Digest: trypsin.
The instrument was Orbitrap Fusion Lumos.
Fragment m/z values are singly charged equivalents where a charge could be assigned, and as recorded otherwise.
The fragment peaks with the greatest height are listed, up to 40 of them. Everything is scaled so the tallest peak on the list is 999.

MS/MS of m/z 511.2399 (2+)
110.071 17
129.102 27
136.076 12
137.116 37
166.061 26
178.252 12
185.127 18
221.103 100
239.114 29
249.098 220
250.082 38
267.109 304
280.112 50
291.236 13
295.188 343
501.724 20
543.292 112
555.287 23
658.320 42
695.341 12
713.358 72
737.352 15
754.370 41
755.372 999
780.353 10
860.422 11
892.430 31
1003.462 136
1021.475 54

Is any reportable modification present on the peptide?
Yes, the peptide has a heavy SILAC label on R8.

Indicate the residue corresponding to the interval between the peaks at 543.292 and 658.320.
A gap of 115.028 fits aspartate (D), residue mass 115.027.

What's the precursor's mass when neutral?
1020.465 Da, the result of (m/z minus 1.00728) times 2.

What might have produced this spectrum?
EHPDAWTR[Label:13C(6)15N(4)] (prob. 99%)

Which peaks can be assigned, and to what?
185.127 (y_1), 543.292 (y_4), 658.320 (y_5), 755.372 (y_6), 892.430 (y_7), 267.109 (b_2), 249.098 (b_2-H2O), 239.114 (a_2), 1021.475 (prec), 110.071 (imm. H)

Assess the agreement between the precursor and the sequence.
Error in ppm: 0.0 (calculated m/z 511.2399).

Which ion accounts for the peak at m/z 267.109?
That's b_2 at m/z 267.109, in other words the first 2 residues (EH), charge 1+.